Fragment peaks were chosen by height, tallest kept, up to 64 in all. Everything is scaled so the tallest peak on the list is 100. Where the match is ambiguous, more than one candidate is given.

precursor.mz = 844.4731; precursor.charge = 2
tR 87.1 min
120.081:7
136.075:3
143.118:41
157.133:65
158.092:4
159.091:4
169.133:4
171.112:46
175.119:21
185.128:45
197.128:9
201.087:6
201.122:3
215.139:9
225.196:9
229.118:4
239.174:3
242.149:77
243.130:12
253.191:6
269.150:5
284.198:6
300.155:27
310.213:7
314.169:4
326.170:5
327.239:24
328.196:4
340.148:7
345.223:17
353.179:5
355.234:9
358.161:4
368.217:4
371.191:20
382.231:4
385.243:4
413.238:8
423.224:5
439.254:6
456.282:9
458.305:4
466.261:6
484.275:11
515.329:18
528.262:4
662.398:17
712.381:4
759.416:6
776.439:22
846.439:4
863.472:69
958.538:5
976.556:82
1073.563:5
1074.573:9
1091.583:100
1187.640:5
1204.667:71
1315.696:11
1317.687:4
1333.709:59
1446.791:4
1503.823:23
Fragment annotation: -
Assignment: no reliable match
Precursor neutral mass: 1686.932 Da

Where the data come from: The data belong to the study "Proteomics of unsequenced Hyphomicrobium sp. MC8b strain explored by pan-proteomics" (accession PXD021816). The sample was obtained from Hyphomicrobium sp. MC8b. Proteolytic enzyme: trypsin. Instrument | Q Exactive HF.